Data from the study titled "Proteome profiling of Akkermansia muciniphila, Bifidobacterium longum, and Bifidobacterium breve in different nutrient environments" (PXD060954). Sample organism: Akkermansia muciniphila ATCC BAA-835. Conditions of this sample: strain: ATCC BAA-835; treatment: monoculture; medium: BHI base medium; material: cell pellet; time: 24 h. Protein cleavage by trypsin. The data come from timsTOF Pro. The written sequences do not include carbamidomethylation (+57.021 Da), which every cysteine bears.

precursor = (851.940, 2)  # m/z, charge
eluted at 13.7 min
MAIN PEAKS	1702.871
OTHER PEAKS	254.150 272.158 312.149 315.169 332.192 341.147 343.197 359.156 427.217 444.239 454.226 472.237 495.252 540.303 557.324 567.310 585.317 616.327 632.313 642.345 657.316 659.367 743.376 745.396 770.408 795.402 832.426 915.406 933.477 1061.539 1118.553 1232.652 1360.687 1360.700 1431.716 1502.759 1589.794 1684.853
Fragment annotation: [(332.19, "y3"), (495.25, "y4"), (632.31, "y5"), (745.40, "y6"), (832.43, "y7"), (933.48, "y8"), (1061.54, "y9"), (1118.55, "y10"), (616.33, "y11^2+"), (1360.69, "y12"), (1431.72, "y13"), (1502.76, "y14"), (1589.79, "y15"), (795.40, "y15^2+"), (272.16, "b3"), (343.20, "b4"), (472.24, "b5"), (585.32, "b6"), (642.35, "b7"), (770.41, "b8"), (315.17, "y3-NH3"), (743.38, "y14-NH3^2+"), (254.15, "b3-H2O"), (454.23, "b5-H2O"), (567.31, "b6-H2O"), (557.32, "a6"), (1702.87, "prec"), (359.16, "internal SAAE")]
Possible peptides:
1. LSAAELGQTSIHYQGK | 99%
Chemical formula: C74H119N21O25 | Calculated monoisotopic mass: 1701.8686 Da | Matched intensity: 91% | Cleavages seen: 13 of 15 | Source protein: ROK family protein (Amuc_1094, B2UR35) | Organism: Akkermansia muciniphila | Observed mass: 1701.865 Da | Order not shown by the fragments: Q14-K16